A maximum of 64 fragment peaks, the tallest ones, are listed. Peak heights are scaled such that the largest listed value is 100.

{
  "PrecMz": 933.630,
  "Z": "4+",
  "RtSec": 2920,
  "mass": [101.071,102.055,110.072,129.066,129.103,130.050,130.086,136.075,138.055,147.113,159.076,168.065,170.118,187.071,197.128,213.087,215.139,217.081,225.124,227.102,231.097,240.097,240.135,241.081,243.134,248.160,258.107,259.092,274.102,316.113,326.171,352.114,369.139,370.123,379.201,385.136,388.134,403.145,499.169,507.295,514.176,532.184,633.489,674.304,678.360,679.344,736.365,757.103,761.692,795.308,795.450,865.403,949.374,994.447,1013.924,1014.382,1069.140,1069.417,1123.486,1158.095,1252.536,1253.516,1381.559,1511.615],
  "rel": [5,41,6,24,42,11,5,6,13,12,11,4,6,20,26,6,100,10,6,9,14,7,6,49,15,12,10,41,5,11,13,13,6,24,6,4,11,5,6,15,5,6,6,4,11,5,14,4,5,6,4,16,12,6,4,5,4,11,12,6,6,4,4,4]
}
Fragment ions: imm(Q) at 101.071 | a1 at 102.055 | y1-H2O at 129.103 | y1-NH3 at 130.086 | y1 at 147.113 | a2 at 215.139 | b2-H2O at 225.124 | b2 at 243.134 | y2 at 248.160 | internal TDG at 274.102 | internal GEE at 316.113 | b3-H2O at 326.171 | internal EEE-H2O at 370.123 | y3 at 379.201 | internal EEE at 388.134 | internal TDGE at 403.145 | y4 at 507.295 | y6 at 679.344 | y7 at 736.365 | y8 at 865.403 | y16^2 at 949.374 | y9 at 994.447 | y18-NH3^2 at 1069.417 | y10 at 1123.486 | y11 at 1252.536
Top hit: EITDGEEKTEGEEEQEEEEEEEEEEGGDKMTK at M+1 (probable, 90%)
Modifications: none; Elemental formula: C147H228N36O75S; Backbone bonds with an ion: 12 of 31; From protein: Protein canopy homolog 4 (CNPY4, Q8N129); Protein's organism: Homo sapiens; Observed mass: 3730.491 Da (M+1 peak)

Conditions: The material is from Homo sapiens. Recorded for this sample: material: peripheral blood mononuclear cells; treatment: untreated control; extract: cytoplasmic proteins; method: LC-MS/MS, Q Exactive. The proteins had been digested by trypsin. Fragmentation: HCD.